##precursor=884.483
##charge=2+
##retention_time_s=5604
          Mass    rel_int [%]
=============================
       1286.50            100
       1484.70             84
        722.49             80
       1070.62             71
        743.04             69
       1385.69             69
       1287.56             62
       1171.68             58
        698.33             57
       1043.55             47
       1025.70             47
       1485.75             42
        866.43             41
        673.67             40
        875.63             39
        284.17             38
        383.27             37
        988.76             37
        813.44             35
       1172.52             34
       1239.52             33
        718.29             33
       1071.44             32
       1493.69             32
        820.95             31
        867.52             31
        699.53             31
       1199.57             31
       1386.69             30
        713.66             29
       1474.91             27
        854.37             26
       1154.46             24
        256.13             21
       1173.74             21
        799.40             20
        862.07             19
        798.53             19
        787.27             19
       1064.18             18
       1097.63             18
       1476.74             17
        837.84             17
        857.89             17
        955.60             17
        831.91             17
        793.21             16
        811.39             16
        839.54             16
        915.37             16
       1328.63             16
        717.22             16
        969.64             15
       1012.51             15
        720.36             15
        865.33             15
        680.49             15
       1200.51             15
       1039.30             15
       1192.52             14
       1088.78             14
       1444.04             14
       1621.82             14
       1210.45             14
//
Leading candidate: (+57.02)-LLVVDKETDEFFKK
Estimated confidence: fair, 70%
Observed mass: 1766.951 Da
Interpreted peaks:
256.13 a(2)
284.17 b(2)
383.27 b(3)
698.33 y(5)
699.53 y(5) isotope
743.04 y(12)++
799.40 y(13)++
811.39 b(13)++
813.44 y(6)
854.37 b(7)
875.63 prec-H2O++
955.60 b(8)
1043.55 y(8)
1070.62 b(9)
1071.44 b(9) isotope
1171.68 y(9)
1172.52 y(9) isotope
1199.57 b(10)
1200.51 b(10) isotope
1286.50 y(10)
1287.56 y(10) isotope
1328.63 b(11)-H2O
1385.69 y(11)
1386.69 y(11) isotope
1476.74 b(12)-NH3
1484.70 y(12)
1485.75 y(12) isotope
1493.69 b(12)
1621.82 b(13)

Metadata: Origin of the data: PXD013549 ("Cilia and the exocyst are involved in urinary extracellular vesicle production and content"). Species of origin: Canis lupus familiaris. Conditions of this sample: strain: MDCK; material: extracellular vesicles from conditioned medium; medium: MEM with 5% exosome-depleted FBS; extract: ultracentrifugation pellet, tryptic digest. The digestion used trypsin. Which instrument? LTQ Orbitrap Elite. Fragment m/z values are accurate only to about 0.5.